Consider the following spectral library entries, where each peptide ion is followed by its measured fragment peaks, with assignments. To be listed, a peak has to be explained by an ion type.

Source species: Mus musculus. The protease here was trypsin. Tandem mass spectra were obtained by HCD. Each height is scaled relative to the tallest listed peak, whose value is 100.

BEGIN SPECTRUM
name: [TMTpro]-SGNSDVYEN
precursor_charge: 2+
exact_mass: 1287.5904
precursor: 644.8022
pic 765.370 / 100 [b5]
pic 136.076 / 63 [Y immonium]
pic 864.439 / 43 [b6]
pic 244.093 / 19 [y2-H2O]
pic 293.113 / 16 [int. YE]
pic 265.118 / 14 [int. YE-CO]
pic 836.444 / 9 [a6]
pic 563.311 / 9 [b3]
pic 1027.503 / 6 [b7]
pic 262.103 / 5 [y2]
pic 650.344 / 5 [b4]
pic 392.246 / 4 [b1]
pic 449.269 / 3 [b2]
pic 999.507 / 3 [a7]
pic 747.360 / 3 [b5-H2O]
pic 748.344 / 3 [b5-NH3]
pic 632.333 / 2 [b4-H2O]
pic 235.144 / 2 [int. VY-CO]
pic 425.166 / 2 [y3]
pic 847.412 / 2 [b6-NH3]
pic 203.066 / 1 [int. SD]
pic 263.139 / 1 [int. VY]
pic 1156.544 / 1 [b8]
pic 407.156 / 1 [y3-H2O]
pic 305.215 / 1 [intact tag]
pic 408.140 / 1 [y3-NH3]
END SPECTRUM
Probability correct: 0.99

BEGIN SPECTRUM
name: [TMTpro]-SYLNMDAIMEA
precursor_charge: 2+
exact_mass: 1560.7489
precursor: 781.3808
pic 1099.542 / 100 [b7]
pic 1028.504 / 73 [b6]
pic 668.395 / 71 [b3]
pic 555.310 / 61 [b2]
pic 261.090 / 40 [int. ME]
pic 201.087 / 40 [y2-H2O]
pic 361.117 / 23 [int. NMD]
pic 233.095 / 21 [int. ME-CO]
pic 247.074 / 18 [int. MD]
pic 392.247 / 15 [b1]
pic 1071.546 / 13 [a7]
pic 1212.625 / 12 [b8]
pic 913.478 / 11 [b5]
pic 350.138 / 10 [y3]
pic 246.090 / 10 [int. NM]
pic 217.137 / 10 [int. IM-CO]
pic 219.098 / 9 [y2]
pic 640.400 / 7 [a3]
pic 228.134 / 7 [int. LN]
pic 1184.630 / 6 [a8]
pic 245.132 / 6 [int. IM]
pic 1082.517 / 6 [b7-NH3]
pic 318.112 / 6 [int. MDA]
pic 537.300 / 5 [b2-H2O]
pic 1011.483 / 5 [b6-NH3]
pic 305.215 / 5 [intact tag]
END SPECTRUM
Probability correct: 0.99

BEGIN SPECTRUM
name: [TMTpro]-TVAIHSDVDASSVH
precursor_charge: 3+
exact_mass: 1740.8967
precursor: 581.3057
pic 110.071 / 100 [H immonium]
pic 156.077 / 86 [y1]
pic 576.368 / 41 [b3]
pic 689.452 / 38 [b4]
pic 621.837 / 29 [b9++]
pic 514.789 / 25 [b7++]
pic 657.355 / 11 [b10++]
pic 505.331 / 10 [b2]
pic 413.759 / 8 [b5++]
pic 691.866 / 8 [b11-H2O++]
pic 564.323 / 8 [b8++]
pic 916.400 / 7 [y9]
pic 255.145 / 6 [y2]
pic 457.275 / 6 [b6++]
pic 735.382 / 6 [b12-H2O++]
pic 505.784 / 5 [b7-H2O++]
pic 406.263 / 5 [b1]
pic 612.832 / 5 [b9-H2O++]
pic 661.458 / 5 [a4]
pic 500.246 / 4 [y5]
pic 527.233 / 4 [y10++]
pic 1053.458 / 4 [y10]
pic 342.177 / 3 [y3]
pic 225.098 / 3 [int. HS]
pic 829.368 / 3 [y8]
pic 518.227 / 3 [y10-H2O++]
pic 615.274 / 3 [y6]
pic 700.872 / 3 [b11++]
pic 898.388 / 3 [y9-H2O]
pic 714.341 / 3 [y7]
pic 429.209 / 2 [y4]
pic 340.125 / 2 [int. HSD]
pic 548.374 / 2 [a3]
pic 826.511 / 2 [b5]
pic 305.214 / 2 [intact tag]
pic 648.350 / 2 [b10-H2O++]
pic 744.386 / 2 [b12++]
pic 575.303 / 2 [precursor-H2O+++]
pic 417.162 / 1 [int. SDVD]
pic 237.135 / 1 [y2-H2O]
pic 251.150 / 1 [int. IH]
END SPECTRUM
Probability correct: 0.99